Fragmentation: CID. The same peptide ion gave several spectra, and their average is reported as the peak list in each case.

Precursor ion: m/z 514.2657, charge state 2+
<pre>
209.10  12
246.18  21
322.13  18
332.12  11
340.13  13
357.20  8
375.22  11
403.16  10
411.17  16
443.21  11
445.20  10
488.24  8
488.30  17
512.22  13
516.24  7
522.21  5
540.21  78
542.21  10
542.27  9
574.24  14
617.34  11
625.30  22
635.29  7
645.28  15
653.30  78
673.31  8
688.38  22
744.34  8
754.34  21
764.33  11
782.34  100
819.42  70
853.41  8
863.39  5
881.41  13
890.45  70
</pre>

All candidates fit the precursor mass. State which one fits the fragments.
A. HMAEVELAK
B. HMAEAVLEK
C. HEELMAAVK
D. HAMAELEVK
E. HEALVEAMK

Answer: D (HAMAELEVK). Ion types: b and y; matched: 4 for A, 6 for B, 4 for C, 14 for D and 2 for E.

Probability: 99%
Labelled peaks: b(2) at 209.10, y(2) at 246.18, b(3)-H2O at 322.13, internal MAE at 332.12, b(3) at 340.13, y(3)-H2O at 357.20, y(3) at 375.22, internal AMAE at 403.16, b(4) at 411.17, internal AELE at 443.21, internal MAEL at 445.20, y(4) at 488.30, a(5) at 512.22, b(5)-H2O at 522.21, b(5) at 540.21, y(5) at 617.34, a(6) at 625.30, b(6)-H2O at 635.29, b(6) at 653.30, y(6) at 688.38, a(7) at 754.34, b(7)-H2O at 764.33, b(7) at 782.34, y(7) at 819.42, a(8) at 853.41, b(8)-H2O at 863.39, b(8) at 881.41, y(8) at 890.45